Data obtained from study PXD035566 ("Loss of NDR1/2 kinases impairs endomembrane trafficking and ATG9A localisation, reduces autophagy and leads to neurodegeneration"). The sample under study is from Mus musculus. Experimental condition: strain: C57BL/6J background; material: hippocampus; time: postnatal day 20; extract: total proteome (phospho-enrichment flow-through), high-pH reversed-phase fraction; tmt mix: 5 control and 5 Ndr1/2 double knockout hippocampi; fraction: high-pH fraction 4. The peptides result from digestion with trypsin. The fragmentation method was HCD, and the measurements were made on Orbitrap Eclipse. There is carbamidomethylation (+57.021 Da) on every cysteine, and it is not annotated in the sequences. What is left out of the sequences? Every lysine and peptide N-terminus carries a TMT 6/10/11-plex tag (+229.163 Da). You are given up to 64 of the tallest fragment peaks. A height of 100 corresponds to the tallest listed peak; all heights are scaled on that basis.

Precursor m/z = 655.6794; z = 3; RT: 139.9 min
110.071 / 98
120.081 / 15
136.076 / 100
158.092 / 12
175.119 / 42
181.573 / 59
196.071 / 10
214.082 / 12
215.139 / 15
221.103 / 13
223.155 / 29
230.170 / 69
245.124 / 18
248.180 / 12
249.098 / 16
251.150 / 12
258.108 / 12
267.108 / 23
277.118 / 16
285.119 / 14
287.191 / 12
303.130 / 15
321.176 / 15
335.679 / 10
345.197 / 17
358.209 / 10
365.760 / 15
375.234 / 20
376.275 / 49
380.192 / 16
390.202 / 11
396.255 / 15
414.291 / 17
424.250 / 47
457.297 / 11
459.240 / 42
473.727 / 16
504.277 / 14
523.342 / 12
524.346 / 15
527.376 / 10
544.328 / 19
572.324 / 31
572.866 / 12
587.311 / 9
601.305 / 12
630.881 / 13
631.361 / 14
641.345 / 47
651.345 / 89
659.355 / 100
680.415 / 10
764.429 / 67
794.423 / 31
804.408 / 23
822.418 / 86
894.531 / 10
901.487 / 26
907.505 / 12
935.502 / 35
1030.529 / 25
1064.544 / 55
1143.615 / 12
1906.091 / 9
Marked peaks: y1 (175.119) | y3 (375.234) | y4 (504.277) | y5 (651.345) | y6 (764.429) | y7 (901.487) | y8 (1030.529) | y9 (1143.615) | b1 (345.197) | b2 (459.240) | b3 (572.324) | b4 (659.355) | b5 (822.418) | b6 (935.502) | b7 (1064.544) | b8²⁺ (601.305) | y1-NH3 (158.092) | y2-NH3 (245.124) | y3-NH3 (358.209) | b4-H2O (641.345) | b5-H2O (804.408) | a3 (544.328) | a4 (631.361) | a5 (794.423) | a6 (907.505) | internal HI-CO (223.155) | internal EH-H2O (249.098) | internal HI (251.150) | internal EH (267.108) | internal FE (277.118) | internal IEH (380.192) | internal IFE (390.202) | imm(H) (110.071) | imm(F) (120.081) | imm(Y) (136.076) | intact tag (230.170)
First choice: DNLSYIEHIFEISR
Estimated confidence: 0.99
Modifications: only the fixed ones; Calculated monoisotopic mass: 1964.0206 Da; Bonds covered: 12 of 13; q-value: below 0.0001; Measured neutral mass: 1964.016 Da; Order taken from the database: I12-S13